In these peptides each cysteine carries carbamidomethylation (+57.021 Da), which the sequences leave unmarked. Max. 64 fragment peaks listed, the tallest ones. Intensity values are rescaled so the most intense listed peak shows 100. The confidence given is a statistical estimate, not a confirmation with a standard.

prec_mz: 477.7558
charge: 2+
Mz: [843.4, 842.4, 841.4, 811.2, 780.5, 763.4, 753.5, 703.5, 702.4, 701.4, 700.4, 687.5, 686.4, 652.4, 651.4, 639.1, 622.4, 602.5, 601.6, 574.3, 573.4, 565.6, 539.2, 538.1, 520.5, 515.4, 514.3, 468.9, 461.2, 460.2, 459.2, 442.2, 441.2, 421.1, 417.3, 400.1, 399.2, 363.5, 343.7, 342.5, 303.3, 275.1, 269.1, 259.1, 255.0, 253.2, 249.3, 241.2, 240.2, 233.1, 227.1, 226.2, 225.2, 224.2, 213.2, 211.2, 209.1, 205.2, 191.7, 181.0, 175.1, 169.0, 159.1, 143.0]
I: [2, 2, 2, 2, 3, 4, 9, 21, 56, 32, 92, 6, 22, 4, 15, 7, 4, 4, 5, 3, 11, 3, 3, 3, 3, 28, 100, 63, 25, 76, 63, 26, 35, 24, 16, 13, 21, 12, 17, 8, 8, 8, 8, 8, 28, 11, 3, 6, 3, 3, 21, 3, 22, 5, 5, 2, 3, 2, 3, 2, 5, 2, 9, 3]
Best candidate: no peptide assigned
Precursor neutral mass: 953.497 Da

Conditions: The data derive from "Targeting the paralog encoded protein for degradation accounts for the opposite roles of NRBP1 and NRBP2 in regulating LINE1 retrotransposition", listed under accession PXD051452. Organism: Homo sapiens. The study asks how the paralogous pseudokinases NRBP1 and NRBP2 regulate LINE1 retrotransposition. Endogenous NRBP1/2 was immunoprecipitated from MCF-7 cells with an antibody recognising both proteins and compared with a normal rabbit IgG control, in three replicates, to define the interactome. Sample details: strain: MCF-7; material: cells; extract: immunoprecipitate, in-gel trypsin digest. Enzymatic digestion was performed using trypsin. Expect fragment mass errors of up to 0.5 m/z.